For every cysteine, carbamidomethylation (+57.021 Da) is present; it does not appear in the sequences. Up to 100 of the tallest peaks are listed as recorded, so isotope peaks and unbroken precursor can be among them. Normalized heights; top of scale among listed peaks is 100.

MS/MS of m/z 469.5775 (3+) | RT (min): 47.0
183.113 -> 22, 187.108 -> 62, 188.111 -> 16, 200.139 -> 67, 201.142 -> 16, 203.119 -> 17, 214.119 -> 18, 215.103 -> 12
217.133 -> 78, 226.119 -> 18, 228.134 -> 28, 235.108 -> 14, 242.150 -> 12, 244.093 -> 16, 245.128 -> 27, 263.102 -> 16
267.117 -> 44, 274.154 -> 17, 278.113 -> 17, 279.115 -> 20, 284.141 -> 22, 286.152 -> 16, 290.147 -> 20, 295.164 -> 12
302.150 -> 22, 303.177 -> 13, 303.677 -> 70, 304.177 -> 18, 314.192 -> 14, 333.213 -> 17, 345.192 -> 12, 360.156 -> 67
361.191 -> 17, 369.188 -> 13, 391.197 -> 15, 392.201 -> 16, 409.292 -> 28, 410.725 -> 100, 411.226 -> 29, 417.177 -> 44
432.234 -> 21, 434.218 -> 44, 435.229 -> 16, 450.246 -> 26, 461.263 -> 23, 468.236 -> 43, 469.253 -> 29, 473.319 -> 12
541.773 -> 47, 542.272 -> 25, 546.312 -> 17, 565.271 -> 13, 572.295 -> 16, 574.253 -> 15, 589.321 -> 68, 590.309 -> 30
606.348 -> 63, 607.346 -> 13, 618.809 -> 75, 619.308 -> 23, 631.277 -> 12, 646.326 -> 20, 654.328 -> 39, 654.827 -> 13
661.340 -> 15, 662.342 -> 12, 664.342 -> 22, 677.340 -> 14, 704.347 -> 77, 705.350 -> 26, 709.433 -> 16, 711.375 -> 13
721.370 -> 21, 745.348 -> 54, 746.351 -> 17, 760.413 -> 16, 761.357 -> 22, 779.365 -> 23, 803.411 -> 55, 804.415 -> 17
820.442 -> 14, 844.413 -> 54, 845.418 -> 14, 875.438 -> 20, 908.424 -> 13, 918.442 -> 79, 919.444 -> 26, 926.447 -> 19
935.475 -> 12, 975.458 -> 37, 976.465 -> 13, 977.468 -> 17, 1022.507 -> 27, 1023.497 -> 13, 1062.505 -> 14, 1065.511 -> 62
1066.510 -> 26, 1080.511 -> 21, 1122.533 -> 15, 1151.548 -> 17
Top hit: VAGPFDVDQFRR (prob. 99%)
Chemical formula: C63H95N19O18
Theoretical neutral mass: 1405.7102 Da
Cleavages seen: 8 of 11
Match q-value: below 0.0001
Precursor neutral mass: 1405.711 Da
Annotated peaks: 200.14 a3, 201.14 a3 iso1, 226.12 AGP internal, 228.13 b3, 295.16 y4-NH3++, 302.15 GPF internal, 303.68 y4++, 304.18 y4++ iso1, 314.19 y2-NH3, 360.16 PFD internal, 361.19 y5++, 410.73 y6++, 411.23 y6++ iso1, 417.18 GPFD internal, 432.23 QFR internal, 461.26 y3-NH3, 541.77 y8++, 542.27 y8++ iso1, 574.25 PFDVD internal, 589.32 y4-NH3, 606.35 y4, 607.35 y4 iso1, 618.81 y10++, 619.31 y10++ iso1, 654.33 y11++, 654.83 y11++ iso1, 704.35 y5-NH3, 705.35 y5-NH3 iso1, 721.37 y5, 803.41 y6-NH3, 804.42 y6-NH3 iso1, 820.44 y6, 918.44 y7-NH3, 919.44 y7-NH3 iso1, 935.48 y7, 1065.51 y8-NH3, 1066.51 y8-NH3 iso1

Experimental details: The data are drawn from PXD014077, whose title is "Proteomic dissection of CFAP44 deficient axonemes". Origin (species): Leishmania mexicana MHOM/GT/2001/U1103. Conditions of this sample: strain: MHOM/GT/2001/U1103 Cas9 T7; material: flagellar skeletons (axonemes) of promastigotes; genotype: parental (Cas9 T7); extract: detergent- and salt-insoluble flagellar skeleton fraction. The peptides come from proteins digested with trypsin. Mass spectrometer Q Exactive, fragmentation HCD.